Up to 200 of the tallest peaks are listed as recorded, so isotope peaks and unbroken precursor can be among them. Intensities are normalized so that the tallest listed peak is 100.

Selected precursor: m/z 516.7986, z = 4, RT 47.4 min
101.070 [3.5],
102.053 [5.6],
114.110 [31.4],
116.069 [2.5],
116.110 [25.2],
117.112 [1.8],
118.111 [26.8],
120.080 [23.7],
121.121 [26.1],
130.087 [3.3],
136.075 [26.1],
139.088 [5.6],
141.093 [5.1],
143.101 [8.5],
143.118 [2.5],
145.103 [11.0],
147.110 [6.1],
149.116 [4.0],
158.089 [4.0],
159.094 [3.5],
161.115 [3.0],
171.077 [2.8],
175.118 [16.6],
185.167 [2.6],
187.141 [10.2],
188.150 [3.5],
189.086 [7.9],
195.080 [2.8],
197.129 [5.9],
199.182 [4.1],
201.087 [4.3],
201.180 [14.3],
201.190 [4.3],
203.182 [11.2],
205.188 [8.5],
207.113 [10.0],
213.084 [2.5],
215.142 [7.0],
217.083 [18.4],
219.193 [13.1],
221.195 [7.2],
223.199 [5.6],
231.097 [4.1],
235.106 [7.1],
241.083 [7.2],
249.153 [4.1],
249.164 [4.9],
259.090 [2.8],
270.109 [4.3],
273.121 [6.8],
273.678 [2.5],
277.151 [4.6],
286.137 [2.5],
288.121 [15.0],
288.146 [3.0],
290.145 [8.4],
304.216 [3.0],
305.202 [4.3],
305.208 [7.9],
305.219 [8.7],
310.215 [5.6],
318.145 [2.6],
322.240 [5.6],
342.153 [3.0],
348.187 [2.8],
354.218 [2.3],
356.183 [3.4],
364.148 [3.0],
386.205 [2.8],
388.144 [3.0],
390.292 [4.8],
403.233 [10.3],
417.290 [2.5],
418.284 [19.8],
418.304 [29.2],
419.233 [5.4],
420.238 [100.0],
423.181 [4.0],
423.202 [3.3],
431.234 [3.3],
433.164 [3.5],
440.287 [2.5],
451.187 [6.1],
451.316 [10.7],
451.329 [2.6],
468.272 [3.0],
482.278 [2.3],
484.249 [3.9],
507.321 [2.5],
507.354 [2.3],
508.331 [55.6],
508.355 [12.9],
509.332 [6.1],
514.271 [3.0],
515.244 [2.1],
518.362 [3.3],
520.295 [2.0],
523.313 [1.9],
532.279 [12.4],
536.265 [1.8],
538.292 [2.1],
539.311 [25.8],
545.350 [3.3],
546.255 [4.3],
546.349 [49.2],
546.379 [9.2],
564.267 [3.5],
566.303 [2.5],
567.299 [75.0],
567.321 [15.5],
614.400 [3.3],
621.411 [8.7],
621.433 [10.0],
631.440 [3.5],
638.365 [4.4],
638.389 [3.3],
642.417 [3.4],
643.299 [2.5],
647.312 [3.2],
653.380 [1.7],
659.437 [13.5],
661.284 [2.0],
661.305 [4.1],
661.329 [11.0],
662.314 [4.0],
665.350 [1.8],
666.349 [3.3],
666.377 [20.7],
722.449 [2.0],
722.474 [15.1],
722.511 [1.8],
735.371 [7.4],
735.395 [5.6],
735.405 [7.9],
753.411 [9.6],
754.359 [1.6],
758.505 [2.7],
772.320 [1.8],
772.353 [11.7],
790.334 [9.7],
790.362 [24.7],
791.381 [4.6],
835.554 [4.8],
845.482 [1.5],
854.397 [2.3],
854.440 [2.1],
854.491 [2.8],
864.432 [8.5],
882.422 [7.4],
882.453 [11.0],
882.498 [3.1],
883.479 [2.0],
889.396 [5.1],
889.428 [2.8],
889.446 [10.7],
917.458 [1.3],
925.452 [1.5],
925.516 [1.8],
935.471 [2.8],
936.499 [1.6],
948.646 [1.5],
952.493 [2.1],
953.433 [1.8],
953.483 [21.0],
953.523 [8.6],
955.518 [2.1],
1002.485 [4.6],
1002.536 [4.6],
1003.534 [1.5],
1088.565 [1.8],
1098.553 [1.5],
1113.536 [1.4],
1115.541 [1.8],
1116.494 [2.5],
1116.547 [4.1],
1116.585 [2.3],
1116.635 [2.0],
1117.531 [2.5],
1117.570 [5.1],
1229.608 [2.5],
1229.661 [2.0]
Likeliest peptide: (itraq8)-DFVSEAYLLTLGK(itraq8) (tentative, 50%) / (itraq8)-DFVSEAYLITLGK(itraq8) (tentative, 50%)
Observed mass: 2063.165 Da
Peak assignments (best match):
m/z 102.053: immonium E
m/z 114.110: reporter
m/z 116.110: reporter
m/z 117.112: reporter
m/z 118.111: reporter
m/z 121.121: reporter
m/z 136.075: immonium Y
m/z 270.109: int(SEA-H2O)
m/z 288.121: int(SEA)
m/z 364.148: int(EAY)
m/z 418.284: y5^2
m/z 420.238: b1
m/z 451.316: y1
m/z 508.331: y2
m/z 509.332: y2 13C
m/z 539.311: a2
m/z 567.299: b2
m/z 621.433: y3
m/z 638.389: a3
m/z 666.377: b3
m/z 722.474: y4
m/z 735.395: b4-H2O
m/z 753.411: b4
m/z 835.554: y5
m/z 864.432: b5-H2O
m/z 882.453: b5
m/z 935.471: b6-H2O
m/z 948.646: y6
m/z 953.483: b6
m/z 1098.553: b7-H2O
m/z 1116.547: b7

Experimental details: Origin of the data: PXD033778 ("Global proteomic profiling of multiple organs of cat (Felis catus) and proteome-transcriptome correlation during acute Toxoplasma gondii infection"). In terms of species, the sample is from Felis catus. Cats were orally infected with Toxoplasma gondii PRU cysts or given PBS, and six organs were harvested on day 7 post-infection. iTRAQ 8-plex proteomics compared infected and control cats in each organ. The sample: time: 7 days post-infection. Cleaved with trypsin. Mass spectrometer used: TripleTOF 5600.